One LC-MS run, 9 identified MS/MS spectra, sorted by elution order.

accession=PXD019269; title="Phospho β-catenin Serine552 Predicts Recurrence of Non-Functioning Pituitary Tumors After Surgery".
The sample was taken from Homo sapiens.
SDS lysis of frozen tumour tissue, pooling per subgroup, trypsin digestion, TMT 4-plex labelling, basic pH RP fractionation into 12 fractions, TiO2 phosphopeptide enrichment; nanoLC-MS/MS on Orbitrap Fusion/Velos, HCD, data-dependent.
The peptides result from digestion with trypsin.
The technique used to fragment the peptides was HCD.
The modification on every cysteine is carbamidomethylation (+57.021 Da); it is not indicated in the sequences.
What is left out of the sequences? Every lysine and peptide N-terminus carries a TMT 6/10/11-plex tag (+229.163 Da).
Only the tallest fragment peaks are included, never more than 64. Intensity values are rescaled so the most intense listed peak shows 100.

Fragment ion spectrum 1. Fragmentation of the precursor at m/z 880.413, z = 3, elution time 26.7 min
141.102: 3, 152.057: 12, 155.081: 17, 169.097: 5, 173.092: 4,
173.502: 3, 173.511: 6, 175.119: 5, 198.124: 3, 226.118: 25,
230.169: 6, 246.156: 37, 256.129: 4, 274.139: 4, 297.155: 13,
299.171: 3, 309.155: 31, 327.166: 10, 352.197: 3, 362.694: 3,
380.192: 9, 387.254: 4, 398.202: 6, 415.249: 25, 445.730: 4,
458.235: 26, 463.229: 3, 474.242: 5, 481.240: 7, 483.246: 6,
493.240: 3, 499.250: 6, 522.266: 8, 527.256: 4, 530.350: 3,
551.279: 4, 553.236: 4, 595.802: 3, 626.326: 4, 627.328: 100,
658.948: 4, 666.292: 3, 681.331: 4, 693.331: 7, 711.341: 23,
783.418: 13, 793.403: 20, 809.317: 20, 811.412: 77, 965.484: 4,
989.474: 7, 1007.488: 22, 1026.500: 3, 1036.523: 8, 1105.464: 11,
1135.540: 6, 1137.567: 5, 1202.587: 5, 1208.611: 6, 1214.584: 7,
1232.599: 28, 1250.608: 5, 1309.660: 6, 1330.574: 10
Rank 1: GGAPDPSPGATATPGAPAQPSS[Phospho]PDAR (prob. 0.95)
Molecular formula: C105[13C]4H173N31[15N]O42P
Precursor neutral mass: 2638.217 Da
Stretches of unproven order: G1-A3, P4-D5, P6-S7, P8-G9, P14-A16, P17-Q19, P20-S22, P23-D24
Matched peaks: 175.119 y1 +R | 246.156 y2 +A | 458.235 y4 +PD | 809.317 y7 +PSS[Phospho] | 1105.464 y10 +PAQ | 553.236 y10²⁺ | 1330.574 y13 +PGA | 415.249 b3 +GGA | 627.328 b5 +PD | 811.412 b7 +PS | 965.484 b9 +PG | 1036.523 b10 +A | 1137.567 b11 +T | 1208.611 b12 +A | 1309.660 b13 +T | 527.256 y5-H3PO4 | 711.341 y7-H3PO4 | 1007.488 y10-H3PO4 | 1135.540 y12-H3PO4 | 1232.599 y13-H3PO4 | 793.403 b7-H2O | 387.254 a3 | 783.418 a7 | 141.102 AP-CO internal | 155.081 PG internal | 169.097 AP internal | 173.092 AT internal | 198.124 QP-CO internal | 226.118 QP internal | 256.129 TPG internal | 274.139 TAT internal | 297.155 PAQ internal | 327.166 PGAT internal | 398.202 PGATA internal | 481.240 PAQPS internal | 499.250 PGATAT internal | 522.266 PGAPAQ internal | 230.169 cleaved tag

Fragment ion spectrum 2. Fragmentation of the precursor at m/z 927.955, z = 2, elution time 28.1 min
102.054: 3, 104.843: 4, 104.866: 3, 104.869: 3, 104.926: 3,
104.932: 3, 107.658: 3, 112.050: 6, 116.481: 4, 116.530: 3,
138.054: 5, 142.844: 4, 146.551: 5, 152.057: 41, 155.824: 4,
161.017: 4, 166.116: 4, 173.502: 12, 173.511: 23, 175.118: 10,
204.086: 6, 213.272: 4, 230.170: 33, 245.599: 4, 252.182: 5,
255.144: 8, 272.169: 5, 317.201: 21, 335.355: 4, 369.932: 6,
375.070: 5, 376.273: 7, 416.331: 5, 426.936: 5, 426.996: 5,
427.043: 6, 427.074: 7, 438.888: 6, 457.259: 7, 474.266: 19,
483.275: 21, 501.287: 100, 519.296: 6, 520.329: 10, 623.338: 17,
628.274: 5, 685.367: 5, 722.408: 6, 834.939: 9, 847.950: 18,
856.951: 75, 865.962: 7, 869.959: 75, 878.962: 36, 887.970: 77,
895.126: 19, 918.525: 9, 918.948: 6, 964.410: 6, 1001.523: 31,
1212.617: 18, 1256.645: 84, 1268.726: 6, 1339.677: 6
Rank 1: STT[Phospho]PGTPSTIETTPR (prob. 0.85); or STTPGT[Phospho]PSTIETTPR (prob. 0.10)
The peaks do not settle the modification site.
Molecular formula: C72[13C]4H129N19[15N]O31P
Precursor neutral mass: 1853.895 Da
Stretches of unproven order: T2-T3, P4-T6, P7-E11
Matched peaks under the best match: 175.118 y1 +R | 272.169 y2 +P | 474.266 y4 +TT | 1001.523 y9 | 1256.645 y12 +PGT | 317.201 b1 +S | 255.144 y2-NH3 | 1339.677 y13-H3PO4 | 501.287 b3-H3PO4 | 878.962 p-H3PO4²⁺ | 918.948 p-H2O²⁺ | 102.054 E immonium | 230.170 cleaved tag

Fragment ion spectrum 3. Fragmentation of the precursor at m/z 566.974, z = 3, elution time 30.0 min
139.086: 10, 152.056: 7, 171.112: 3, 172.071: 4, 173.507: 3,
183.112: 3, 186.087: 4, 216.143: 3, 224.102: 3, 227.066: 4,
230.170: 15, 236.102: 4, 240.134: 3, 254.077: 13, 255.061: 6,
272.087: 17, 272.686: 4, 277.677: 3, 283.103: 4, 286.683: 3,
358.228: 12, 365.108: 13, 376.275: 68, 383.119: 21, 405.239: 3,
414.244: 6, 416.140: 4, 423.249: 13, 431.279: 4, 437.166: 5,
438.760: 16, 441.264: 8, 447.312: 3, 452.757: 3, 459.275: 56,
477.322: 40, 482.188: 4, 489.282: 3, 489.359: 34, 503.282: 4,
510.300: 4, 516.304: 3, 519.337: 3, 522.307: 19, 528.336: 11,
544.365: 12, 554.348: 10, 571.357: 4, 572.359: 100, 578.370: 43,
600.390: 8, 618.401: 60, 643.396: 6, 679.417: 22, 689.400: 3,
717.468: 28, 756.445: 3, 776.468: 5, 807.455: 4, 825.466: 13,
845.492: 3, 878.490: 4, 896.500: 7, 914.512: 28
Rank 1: QTLPSS[Phospho]PTTTK (prob. 0.98)
Molecular formula: C65[13C]8H126N15[15N]2O26P
Precursor neutral mass: 1697.900 Da
Stretches of unproven order: P4-S5
Matched peaks: 376.275 y1 +K | 477.322 y2 +T | 578.370 y3 +T | 679.417 y4 +T | 776.468 y5 +P | 358.228 b1 +Q | 459.275 b2 +T | 572.359 b3 +L | 756.445 b5 +PS | 845.492 y6-H3PO4 | 423.249 y6-H3PO4²⁺ | 441.264 b2-H2O | 554.348 b3-H2O | 825.466 b6-H3PO4 | 431.279 a2 | 544.365 a3 | 230.170 cleaved tag

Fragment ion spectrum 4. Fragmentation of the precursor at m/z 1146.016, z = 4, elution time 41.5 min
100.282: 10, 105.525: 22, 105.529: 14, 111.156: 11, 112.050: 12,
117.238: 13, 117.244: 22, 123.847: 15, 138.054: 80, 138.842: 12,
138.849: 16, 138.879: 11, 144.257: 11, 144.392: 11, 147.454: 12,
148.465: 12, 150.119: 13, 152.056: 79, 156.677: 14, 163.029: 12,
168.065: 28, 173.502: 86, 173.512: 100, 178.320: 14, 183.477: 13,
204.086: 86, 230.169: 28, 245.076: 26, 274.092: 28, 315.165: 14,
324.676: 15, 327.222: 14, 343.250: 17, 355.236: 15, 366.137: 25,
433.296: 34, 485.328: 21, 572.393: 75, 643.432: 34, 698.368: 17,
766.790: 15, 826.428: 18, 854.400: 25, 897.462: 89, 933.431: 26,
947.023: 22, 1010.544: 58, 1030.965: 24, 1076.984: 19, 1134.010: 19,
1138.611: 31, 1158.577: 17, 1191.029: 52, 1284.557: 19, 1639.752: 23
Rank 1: FTGYQAIQQQSSSETEGEGGNTADASSEEEGDRVEEDGK (prob. 0.90)
Molecular formula: C181[13C]8H292N50[15N]2O80
Precursor neutral mass: 4580.035 Da
Stretches of unproven order: F1-Y4, Q9-E18, T22-D24, A25-S26, S27-D37, G38-K39
Matched peaks: 433.296 y2 +GK | 854.400 y13²⁺ | 933.431 y15²⁺ +AS | 1076.984 y18²⁺ +TAD | 1134.010 y19²⁺ +N | 1191.029 y21²⁺ +GG | 698.368 b4 | 826.428 b5 +Q | 897.462 b6 +A | 1010.544 b7 +I | 1138.611 b8 +Q | 230.169 cleaved tag

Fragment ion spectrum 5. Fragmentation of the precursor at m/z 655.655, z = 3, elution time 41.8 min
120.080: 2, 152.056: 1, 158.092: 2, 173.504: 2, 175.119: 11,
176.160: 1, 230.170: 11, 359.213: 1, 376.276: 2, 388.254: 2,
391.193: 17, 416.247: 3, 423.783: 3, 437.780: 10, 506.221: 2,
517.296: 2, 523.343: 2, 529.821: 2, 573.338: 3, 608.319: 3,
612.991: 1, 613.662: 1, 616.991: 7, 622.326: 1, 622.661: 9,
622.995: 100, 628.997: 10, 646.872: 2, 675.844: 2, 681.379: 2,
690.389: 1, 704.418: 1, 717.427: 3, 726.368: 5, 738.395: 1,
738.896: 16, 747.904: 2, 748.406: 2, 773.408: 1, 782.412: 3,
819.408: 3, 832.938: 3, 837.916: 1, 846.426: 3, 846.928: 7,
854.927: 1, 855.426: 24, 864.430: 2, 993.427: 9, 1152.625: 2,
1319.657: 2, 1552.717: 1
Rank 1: WTKPSSFS[Phospho]DSER (prob. 0.95)
Molecular formula: C78[13C]8H132N19[15N]2O29P
Precursor neutral mass: 1963.943 Da
Stretches of unproven order: P4-S5, S10-E11
Matched peaks: 175.119 y1 +R | 391.193 y3 +SE | 506.221 y4 +D | 416.247 b1 +W | 517.296 b2 +T | 437.780 b3²⁺ +K | 529.821 b5²⁺ +PS | 573.338 b6²⁺ +S | 646.872 b7²⁺ +F | 158.092 y1-NH3 | 993.427 y9-H3PO4 | 675.844 y10-H3PO4²⁺ | 726.368 y11-H3PO4²⁺ | 681.379 b8-H3PO4²⁺ | 738.896 b9-H3PO4²⁺ | 782.412 b10-H3PO4²⁺ | 846.928 b11-H3PO4²⁺ | 388.254 a1 | 622.995 p-H3PO4³⁺ | 120.080 F immonium | 230.170 cleaved tag

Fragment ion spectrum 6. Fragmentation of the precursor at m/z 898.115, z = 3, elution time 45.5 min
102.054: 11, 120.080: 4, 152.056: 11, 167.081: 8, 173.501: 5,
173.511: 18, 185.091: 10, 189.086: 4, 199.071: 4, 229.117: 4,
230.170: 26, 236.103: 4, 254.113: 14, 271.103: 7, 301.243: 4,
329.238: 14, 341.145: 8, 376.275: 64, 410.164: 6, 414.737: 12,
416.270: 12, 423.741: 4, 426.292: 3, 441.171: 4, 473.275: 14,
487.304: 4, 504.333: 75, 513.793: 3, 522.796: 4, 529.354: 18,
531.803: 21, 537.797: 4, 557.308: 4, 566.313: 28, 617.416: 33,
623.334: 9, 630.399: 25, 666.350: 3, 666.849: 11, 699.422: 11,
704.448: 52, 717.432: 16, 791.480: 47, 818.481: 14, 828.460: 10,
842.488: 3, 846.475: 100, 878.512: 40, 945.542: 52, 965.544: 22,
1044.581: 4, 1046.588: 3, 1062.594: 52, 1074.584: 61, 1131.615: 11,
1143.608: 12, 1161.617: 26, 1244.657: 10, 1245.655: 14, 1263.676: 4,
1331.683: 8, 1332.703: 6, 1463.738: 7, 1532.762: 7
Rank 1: VSITSEVESTSNS[Phospho]PSSSSLQK (prob. 0.98)
Molecular formula: C103[13C]8H189N26[15N]2O46P
Precursor neutral mass: 2691.323 Da
Stretches of unproven order: T10-N12
Matched peaks: 376.275 y1 +K | 504.333 y2 +Q | 617.416 y3 +L | 704.448 y4 +S | 791.480 y5 +S | 878.512 y6 +S | 965.544 y7 +S | 1062.594 y8 +P | 531.803 y8²⁺ | 329.238 b1 +V | 416.270 b2 +S | 529.354 b3 +I | 630.399 b4 +T | 717.432 b5 +S | 846.475 b6 +E | 945.542 b7 +V | 1074.584 b8 +E | 1161.617 b9 +S | 1463.738 b12 +TSN | 487.304 y2-NH3 | 1044.581 y8-H2O | 522.796 y8-H2O²⁺ | 1131.615 y9-H3PO4 | 566.313 y9-H3PO4²⁺ | 1245.655 y10-H3PO4 | 623.334 y10-H3PO4²⁺ | 1332.703 y11-H3PO4 | 666.849 y11-H3PO4²⁺ | 699.422 b5-H2O | 828.460 b6-H2O | 1143.608 b9-H2O | 1244.657 b10-H2O | 1331.683 b11-H2O | 1532.762 b13-H3PO4 | 301.243 a1 | 818.481 a6 | 1046.588 a8 | 167.081 PS-H2O internal | 185.091 PS internal | 189.086 TS internal | 229.117 EV internal | 102.054 E immonium | 230.170 cleaved tag

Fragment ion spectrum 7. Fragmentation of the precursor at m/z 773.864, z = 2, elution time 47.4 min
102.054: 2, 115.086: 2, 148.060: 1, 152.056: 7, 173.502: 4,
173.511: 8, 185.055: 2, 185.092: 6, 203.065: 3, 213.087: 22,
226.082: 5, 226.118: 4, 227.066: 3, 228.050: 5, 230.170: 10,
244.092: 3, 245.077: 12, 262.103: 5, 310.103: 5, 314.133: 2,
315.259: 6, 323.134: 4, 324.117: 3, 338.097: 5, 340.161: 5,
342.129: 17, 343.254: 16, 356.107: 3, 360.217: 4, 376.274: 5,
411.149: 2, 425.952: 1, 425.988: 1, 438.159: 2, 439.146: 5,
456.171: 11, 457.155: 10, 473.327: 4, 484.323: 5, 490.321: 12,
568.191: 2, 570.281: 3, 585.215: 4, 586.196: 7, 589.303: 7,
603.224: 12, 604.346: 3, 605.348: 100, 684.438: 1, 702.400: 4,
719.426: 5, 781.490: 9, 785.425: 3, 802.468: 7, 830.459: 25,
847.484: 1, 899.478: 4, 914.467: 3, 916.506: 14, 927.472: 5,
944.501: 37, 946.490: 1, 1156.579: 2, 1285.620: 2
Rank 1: IFDPQNPDENE (prob. 0.99)
Molecular formula: C64[13C]4H100N15[15N]O25
Precursor neutral mass: 1545.713 Da
Stretches of unproven order: P7-D8
Matched peaks: 148.060 y1 +E | 262.103 y2 +N | 603.224 y5 +PDE | 343.254 b1 +I | 490.321 b2 +F | 605.348 b3 +D | 702.400 b4 +P | 830.459 b5 +Q | 944.501 b6 +N | 1156.579 b8 +PD | 1285.620 b9 +E | 244.092 y2-H2O | 245.077 y2-NH3 | 585.215 y5-H2O | 586.196 y5-NH3 | 927.472 b6-NH3 | 315.259 a1 | 802.468 a5 | 916.506 a6 | 185.092 DP-CO internal | 213.087 DP internal | 226.118 PQ internal | 324.117 PDE-H2O internal | 340.161 PQN internal | 342.129 PDE internal | 456.171 NPDE internal | 102.054 E immonium | 230.170 cleaved tag

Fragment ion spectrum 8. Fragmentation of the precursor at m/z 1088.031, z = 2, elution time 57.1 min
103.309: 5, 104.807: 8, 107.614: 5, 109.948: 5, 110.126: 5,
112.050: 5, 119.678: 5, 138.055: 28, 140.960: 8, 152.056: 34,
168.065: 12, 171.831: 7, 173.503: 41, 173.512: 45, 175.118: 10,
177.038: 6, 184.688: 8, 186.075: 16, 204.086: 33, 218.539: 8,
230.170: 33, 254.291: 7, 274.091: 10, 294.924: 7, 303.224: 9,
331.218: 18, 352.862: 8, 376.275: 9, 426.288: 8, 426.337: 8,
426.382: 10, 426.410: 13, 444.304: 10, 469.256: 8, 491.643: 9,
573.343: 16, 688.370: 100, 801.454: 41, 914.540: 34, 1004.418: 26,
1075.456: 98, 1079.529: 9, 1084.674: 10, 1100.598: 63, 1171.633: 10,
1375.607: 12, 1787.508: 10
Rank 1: TLEDILADAPESQNNCR (prob. 0.99)
Molecular formula: C86[13C]4H148N25[15N]O34S
Precursor neutral mass: 2174.047 Da
Stretches of unproven order: A7-D8, P10-C16
Matched peaks: 175.118 y1 +R | 1004.418 y8 | 1075.456 y9 +A | 331.218 b1 +T | 444.304 b2 +L | 573.343 b3 +E | 688.370 b4 +D | 801.454 b5 +I | 914.540 b6 +L | 1100.598 b8 +AD | 1171.633 b9 +A | 426.288 b2-H2O | 303.224 a1 | 1079.529 p-NH3²⁺ | 230.170 cleaved tag

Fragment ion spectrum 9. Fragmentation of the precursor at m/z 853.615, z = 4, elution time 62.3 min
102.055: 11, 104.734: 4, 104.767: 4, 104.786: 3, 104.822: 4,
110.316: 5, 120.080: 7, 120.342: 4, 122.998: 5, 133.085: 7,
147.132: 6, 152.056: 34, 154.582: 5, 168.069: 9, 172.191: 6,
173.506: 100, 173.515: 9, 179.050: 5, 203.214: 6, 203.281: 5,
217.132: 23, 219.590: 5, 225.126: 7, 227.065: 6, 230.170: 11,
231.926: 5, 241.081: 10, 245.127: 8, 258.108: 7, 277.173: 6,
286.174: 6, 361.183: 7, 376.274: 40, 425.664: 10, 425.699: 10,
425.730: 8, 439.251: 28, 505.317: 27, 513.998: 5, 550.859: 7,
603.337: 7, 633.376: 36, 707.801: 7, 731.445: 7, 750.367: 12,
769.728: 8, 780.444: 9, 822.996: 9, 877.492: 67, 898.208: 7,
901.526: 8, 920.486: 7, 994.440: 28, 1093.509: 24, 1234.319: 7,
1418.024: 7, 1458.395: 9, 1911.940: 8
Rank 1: EMLM[Oxidation]EDVGS[Phospho]EEEQEEEDEAPFQEK (prob. 0.85); or none of these (prob. 0.15)
Molecular formula: C133[13C]8H218N29[15N]2O60PS2
Precursor neutral mass: 3410.431 Da
Stretches of unproven order: E1-L3, E5-D6, G8-A19
Matched peaks: 376.274 y1 +K | 505.317 y2 +E | 633.376 y3 +Q | 780.444 y4 +F | 877.492 y5 +P | 439.251 y5²⁺ | 603.337 b3 +EML | 750.367 b4 +M[Oxidation] | 994.440 b6 +ED | 1093.509 b7 +V | 102.055 E immonium | 120.080 F immonium | 230.170 cleaved tag